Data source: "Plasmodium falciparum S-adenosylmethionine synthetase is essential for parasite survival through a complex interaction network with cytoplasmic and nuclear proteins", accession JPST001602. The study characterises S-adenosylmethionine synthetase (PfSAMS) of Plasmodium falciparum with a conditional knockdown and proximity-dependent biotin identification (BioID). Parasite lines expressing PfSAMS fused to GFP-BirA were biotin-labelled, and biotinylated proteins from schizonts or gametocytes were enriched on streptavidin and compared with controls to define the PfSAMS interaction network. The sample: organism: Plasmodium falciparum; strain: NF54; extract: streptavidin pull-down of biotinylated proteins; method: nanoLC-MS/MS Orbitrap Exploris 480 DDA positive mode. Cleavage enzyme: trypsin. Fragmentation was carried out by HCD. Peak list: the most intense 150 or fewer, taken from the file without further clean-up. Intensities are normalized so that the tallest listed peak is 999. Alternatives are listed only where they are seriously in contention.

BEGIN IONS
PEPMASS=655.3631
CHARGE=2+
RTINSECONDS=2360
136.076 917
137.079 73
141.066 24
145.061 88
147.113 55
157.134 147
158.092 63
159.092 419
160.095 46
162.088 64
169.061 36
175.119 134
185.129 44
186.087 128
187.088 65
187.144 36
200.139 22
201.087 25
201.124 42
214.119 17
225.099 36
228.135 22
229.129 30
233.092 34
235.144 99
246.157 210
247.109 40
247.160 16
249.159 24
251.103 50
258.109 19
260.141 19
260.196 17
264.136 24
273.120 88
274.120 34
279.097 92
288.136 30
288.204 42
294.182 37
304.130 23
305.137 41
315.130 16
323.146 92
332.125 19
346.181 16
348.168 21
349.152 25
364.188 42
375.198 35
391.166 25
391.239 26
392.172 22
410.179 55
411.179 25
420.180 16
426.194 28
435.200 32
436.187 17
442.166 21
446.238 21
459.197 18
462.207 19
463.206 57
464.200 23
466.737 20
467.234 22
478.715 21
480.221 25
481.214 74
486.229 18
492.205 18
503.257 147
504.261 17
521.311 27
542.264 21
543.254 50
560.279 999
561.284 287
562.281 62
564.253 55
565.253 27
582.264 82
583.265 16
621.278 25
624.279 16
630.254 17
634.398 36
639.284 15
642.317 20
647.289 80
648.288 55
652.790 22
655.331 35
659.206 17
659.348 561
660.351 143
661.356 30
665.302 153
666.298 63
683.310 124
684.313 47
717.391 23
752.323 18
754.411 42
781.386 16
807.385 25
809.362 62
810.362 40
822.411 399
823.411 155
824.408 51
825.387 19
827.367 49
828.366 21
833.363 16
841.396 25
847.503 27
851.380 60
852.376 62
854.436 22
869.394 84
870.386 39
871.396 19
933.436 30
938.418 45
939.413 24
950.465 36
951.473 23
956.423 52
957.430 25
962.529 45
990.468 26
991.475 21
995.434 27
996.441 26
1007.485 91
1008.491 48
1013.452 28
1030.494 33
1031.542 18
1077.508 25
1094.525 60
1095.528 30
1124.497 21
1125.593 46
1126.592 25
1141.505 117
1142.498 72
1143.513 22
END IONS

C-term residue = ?
Lysine, symbol K.

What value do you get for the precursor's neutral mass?
1308.712 Da. Working: subtract the proton mass 1.00728 from the m/z, then multiply by 2.

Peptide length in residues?
11 residues long.

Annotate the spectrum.
imm Y (136.076) | imm Y M+1 (137.079) | y1 (147.113) | a2 (157.134) | b2 (185.129) | y2 (294.182) | y4 (521.311) | y5 (634.398) | y7 (847.503) | y8 (962.529) | y9 (1125.593) | y9 M+1 (1126.592)

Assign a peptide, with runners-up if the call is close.
AIYDNVINIFK, probability 0.99
Probably co-isolated: NAHSATTWSGQYVGGAEAR, charge 3, m/z 654.98; its peaks: y1 (175.119) | b2 (186.087) | y2 (246.157) | b3 (323.146) | y3 (375.198) | b4 (410.179) | y4 (446.238) | b5 (481.214) | y5 (503.257) | y6 (560.279) | b6 (582.264) | y7 (659.348) | b7 (683.310) | y8 (822.411) | b8 (869.394) | y9 (950.465) | b9 (956.423) | y10 (1007.485) | y11 (1094.525) | b11 (1141.505)